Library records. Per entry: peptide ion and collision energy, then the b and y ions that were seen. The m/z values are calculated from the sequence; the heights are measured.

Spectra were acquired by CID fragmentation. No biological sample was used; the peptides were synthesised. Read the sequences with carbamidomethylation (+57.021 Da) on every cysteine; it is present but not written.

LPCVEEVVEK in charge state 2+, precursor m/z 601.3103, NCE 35
[211.144, 0.01] b2
[276.155, 0.02] y2
[302.171, 0.01] y5++
[371.175, 0.03] b3
[375.224, 0.03] y3
[416.227, 0.01] y7++
[470.243, 0.02] b4
[474.292, 0.03] y4
[496.242, 0.11] y8++
[544.768, 1.00] y9++
[603.335, 0.01] y5
[728.328, 0.02] b6
[732.377, 0.14] y6
[827.397, 0.03] b7
[831.446, 0.11] y7
[926.465, 0.03] b8
[991.477, 0.17] y8
[1055.508, 0.02] b9
[1088.529, 0.03] y9

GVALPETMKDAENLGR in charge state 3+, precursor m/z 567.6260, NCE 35
[228.134, 0.07] b3
[232.140, 0.01] y2
[294.659, 0.01] y5++
[341.218, 0.08] b4
[345.224, 0.01] y3
[438.271, 0.01] b5
[451.738, 0.01] y8++
[459.267, 0.01] y4
[464.252, 0.01] b9++
[557.284, 0.02] b11++
[567.314, 0.01] b6
[588.310, 0.01] y5
[621.805, 0.01] b12++
[632.304, 0.01] y11++
[659.347, 0.01] y6
[668.361, 0.01] b7
[678.827, 0.01] b13++
[680.830, 0.54] y12++
[735.369, 0.01] b14++
[737.372, 0.15] y13++
[763.880, 0.01] b15++
[772.891, 1.00] y14++
[799.402, 0.01] b8
[902.469, 0.01] y8
[927.497, 0.01] b9
[1042.524, 0.01] b10
[1113.561, 0.01] b11
[1242.604, 0.01] b12

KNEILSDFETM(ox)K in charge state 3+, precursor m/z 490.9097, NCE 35
[147.113, 0.03] y1
[186.598, 0.01] b3++
[198.102, 0.01] y3++
[243.140, 0.04] b4++
[243.145, 0.04] b2
[262.623, 0.03] y4++
[294.148, 0.06] y2
[299.682, 0.25] b5++
[336.157, 0.36] y5++
[343.198, 0.28] b6++
[372.188, 0.05] b3
[393.671, 0.39] y6++
[395.196, 0.44] y3
[400.711, 0.27] b7++
[437.187, 1.00] y7++
[474.245, 0.39] b8++
[485.272, 0.52] b4
[524.238, 0.79] y4
[538.767, 0.19] b9++
[550.271, 0.02] y9++
[589.290, 0.07] b10++
[598.356, 0.84] b5
[614.792, 0.02] y10++
[662.808, 0.18] b11++
[671.307, 0.55] y5
[685.388, 0.23] b6
[786.334, 0.24] y6
[800.415, 0.36] b7
[873.366, 0.32] y7
[947.483, 0.04] b8
[986.450, 0.01] y8
[1076.526, 0.01] b9